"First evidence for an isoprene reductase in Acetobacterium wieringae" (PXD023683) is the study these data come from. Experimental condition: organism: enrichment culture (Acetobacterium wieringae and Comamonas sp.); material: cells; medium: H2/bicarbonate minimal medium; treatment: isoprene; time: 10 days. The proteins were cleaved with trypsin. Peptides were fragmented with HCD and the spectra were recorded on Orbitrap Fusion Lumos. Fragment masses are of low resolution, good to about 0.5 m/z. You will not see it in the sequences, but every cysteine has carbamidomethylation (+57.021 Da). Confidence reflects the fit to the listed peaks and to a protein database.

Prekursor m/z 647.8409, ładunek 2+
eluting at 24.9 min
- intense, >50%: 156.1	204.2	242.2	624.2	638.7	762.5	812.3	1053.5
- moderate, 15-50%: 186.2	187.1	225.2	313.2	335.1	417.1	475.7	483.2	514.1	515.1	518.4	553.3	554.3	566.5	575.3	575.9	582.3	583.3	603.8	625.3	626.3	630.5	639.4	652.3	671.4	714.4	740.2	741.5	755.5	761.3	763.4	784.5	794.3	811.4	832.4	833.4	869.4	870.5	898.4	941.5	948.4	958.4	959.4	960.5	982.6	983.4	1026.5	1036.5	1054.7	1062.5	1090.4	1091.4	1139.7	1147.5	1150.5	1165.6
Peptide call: LQAINEDKNIH
P(correct): 99%
Modified residues: none
Calculated mass: 1293.6677 Da
Intensity explained: 32%
Backbone bonds with an ion: 7 of 10
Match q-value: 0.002
Order not shown by the fragments: L1-Q2, E6-D7, K8-N9
Peak annotations:
156.1	y1
225.2	b2-NH3
242.2	b2
313.2	b3
518.4	y9-H2O^2
638.7	parent-H2O^2
652.3	b6-NH3
755.5	y6
784.5	b7
869.4	y7
870.5	y7 iso1
982.6	y8
1026.5	b9
1036.5	y9-NH3
1053.5	y9
1054.7	y9 iso1
1139.7	b10